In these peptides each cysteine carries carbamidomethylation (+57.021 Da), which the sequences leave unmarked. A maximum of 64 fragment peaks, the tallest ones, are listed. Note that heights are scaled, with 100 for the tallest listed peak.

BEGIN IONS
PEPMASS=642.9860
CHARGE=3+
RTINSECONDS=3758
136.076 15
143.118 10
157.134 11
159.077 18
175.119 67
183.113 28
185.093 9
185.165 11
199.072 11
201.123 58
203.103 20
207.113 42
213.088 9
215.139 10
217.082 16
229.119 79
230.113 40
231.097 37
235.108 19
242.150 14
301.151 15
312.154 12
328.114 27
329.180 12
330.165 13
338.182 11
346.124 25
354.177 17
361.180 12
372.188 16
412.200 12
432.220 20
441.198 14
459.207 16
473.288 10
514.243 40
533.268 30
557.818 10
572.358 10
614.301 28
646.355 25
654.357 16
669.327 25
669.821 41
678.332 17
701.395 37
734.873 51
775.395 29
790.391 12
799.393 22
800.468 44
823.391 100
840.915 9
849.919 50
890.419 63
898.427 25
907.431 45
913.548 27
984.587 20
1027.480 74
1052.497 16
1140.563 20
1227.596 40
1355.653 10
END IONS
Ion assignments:
  175.12 y1 +R
  361.18 y3 +AD
  432.22 y4 +A
  533.27 y5 +T
  646.36 y6 +L
  775.40 y7 +E
  890.42 y8 +D
  1027.48 y9 +H
  514.24 y9++
  1140.56 y10 +L
  1227.60 y11 +S
  614.30 y11++
  1355.65 y12 +Q
  678.33 y12++
  734.87 y13++ +L
  799.39 y14++ +E
  849.92 y15++ +T
  907.43 y16++ +D
  229.12 b2 +ID
  330.17 b3 +T
  459.21 b4 +E
  669.33 y12-H2O++
  669.82 y12-NH3++
  790.39 y14-H2O++
  840.92 y15-H2O++
  898.43 y16-H2O++
  312.15 b3-H2O
  441.20 b4-H2O
  201.12 a2
  199.07 int. DT-H2O
  203.10 int. TE-CO
  213.09 int. TE-H2O
  215.14 int. LT
  217.08 int. DT
  231.10 int. TE
  242.15 int. LQ
  328.11 int. DTE-H2O
  329.18 int. LQS
  338.18 int. SLH
  346.12 int. DTE
First choice: IDTELQSLHDELTAADR (confident, 99%)
Modified residues: none
Molecular formula: C80H131N23O32
Explained intensity: 67%
Taxon: Myxococcus xanthus
Neutral mass: 1925.936 Da
Stretches of unproven order: A15-D16
Another precursor seems to contribute: SAAAALVEVAVQR (2+), giving b2 159.08, b3 230.11, b4 301.15, b5 372.19, y6 701.40, y8 913.55, y9 984.59

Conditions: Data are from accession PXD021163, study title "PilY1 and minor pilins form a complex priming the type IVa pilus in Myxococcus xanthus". Organism: Myxococcus xanthus DK 1622. Sample details: strain: DK1622 derivative. enzyme=trypsin. Acquired on Q Exactive.